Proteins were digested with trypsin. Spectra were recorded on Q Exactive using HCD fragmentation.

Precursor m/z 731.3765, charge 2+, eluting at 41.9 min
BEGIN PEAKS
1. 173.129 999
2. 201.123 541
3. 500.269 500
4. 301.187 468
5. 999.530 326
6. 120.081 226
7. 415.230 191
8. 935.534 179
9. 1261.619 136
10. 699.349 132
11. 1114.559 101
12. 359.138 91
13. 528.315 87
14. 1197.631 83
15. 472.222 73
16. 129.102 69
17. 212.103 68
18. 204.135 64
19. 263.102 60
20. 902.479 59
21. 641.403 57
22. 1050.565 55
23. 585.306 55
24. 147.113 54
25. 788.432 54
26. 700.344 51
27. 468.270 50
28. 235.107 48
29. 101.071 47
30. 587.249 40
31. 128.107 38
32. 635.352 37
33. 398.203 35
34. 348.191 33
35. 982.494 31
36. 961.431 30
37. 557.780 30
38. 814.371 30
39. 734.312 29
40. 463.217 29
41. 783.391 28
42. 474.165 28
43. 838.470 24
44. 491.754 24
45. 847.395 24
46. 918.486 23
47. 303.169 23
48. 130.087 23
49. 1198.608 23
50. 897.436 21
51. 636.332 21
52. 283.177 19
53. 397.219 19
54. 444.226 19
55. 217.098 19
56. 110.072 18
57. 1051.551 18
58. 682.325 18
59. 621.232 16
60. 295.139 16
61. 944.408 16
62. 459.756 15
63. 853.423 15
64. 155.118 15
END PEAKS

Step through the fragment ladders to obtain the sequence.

Precursor m/z = 731.3765, charge = 2+, neutral mass = 1460.738 Da.

y series, C-terminal end first, starting from the mass of water plus a proton (19.018):
y1 147.113: +128.095 = K
y2 204.135: +57.022 = G
y3 301.187: +97.052 = P
y4 415.230: +114.043 = N
y5 528.315: +113.085 = L/I
y6 641.403: +113.088 = L/I
y7 788.432: +147.029 = M(+15.99)
y8 902.479: +114.047 = N
y9 999.530: +97.051 = P
y10 1114.559: +115.029 = D
y11 1261.619: +147.060 = F
What is left from the last y ion to MH+: 200.13 = a gap that may be L/I + S, or T + V (this step gives no order)

b ladder from the N-terminus, baseline proton = 1.007:
b2 201.123: +200.116 = a gap that may be L/I + S, or T + V (this step gives no order)
b3 348.191: +147.068 = F
b4 463.217: +115.026 = D

Together the steps give [gap 200.116]FDPNM[Oxidation]LLNPGK, with each open stretch written as its mass. I and L are not distinguished.

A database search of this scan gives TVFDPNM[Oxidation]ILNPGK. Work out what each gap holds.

TV accounts for the 200.116 gap (calc. 200.116).
Calculated mass 1460.733 Da; observed 1460.738 Da.

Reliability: confident
Peak annotations: 120.08 [imm. F], 129.10 [y1-H2O], 130.09 [y1-NH3], 147.11 [y1], 173.13 [a2], 201.12 [b2], 204.14 [y2], 212.10 [PN internal], 235.11 [FD-CO internal], 263.10 [FD internal], 283.18 [y3-H2O], 301.19 [y3], 348.19 [b3], 359.14 [PNM[Oxidation] internal], 397.22 [y4-H2O], 398.20 [y4-NH3], 415.23 [y4], 463.22 [b4], 468.27 [y9-CH4SO²⁺], 472.22 [PNM[Oxidation]I internal], 474.17 [DPNM[Oxidation] internal], 491.75 [y9-NH3²⁺], 500.27 [y9²⁺], 528.32 [y5], 557.78 [y10²⁺], 585.31 [PNM[Oxidation]IL internal], 641.40 [y6], 699.35 [PNM[Oxidation]ILN internal], 788.43 [y7], 902.48 [y8], 935.53 [y9-CH4SO], 982.49 [y9-NH3], 999.53 [y9], 1050.57 [y10-CH4SO], 1114.56 [y10], 1197.63 [y11-CH4SO], 1261.62 [y11]